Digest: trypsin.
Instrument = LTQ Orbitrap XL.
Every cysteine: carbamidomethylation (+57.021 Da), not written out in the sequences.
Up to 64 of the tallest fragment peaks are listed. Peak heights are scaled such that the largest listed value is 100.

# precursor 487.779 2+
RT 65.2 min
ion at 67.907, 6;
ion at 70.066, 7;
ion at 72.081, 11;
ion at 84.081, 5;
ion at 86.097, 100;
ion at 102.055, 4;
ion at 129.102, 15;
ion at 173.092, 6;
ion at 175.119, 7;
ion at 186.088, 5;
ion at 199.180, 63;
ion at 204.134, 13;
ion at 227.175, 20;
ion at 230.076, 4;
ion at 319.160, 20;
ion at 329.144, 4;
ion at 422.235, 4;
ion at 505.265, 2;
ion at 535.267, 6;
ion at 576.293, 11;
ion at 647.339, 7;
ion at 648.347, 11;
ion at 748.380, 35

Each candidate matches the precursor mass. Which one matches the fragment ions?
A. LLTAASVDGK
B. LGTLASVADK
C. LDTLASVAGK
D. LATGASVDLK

LLTAASVDGK, choice A.

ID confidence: 99%
Interpreted peaks: imm(V) at 72.08, imm(K-NH3) at 84.08, imm(L/I) at 86.10, y1-H2O at 129.10, internal TA at 173.09, a2 at 199.18, y2 at 204.13, b2 at 227.18, y3 at 319.16, y9-H2O²⁺ at 422.24, y5 at 505.27, y6 at 576.29, y7 at 647.34, y8 at 748.38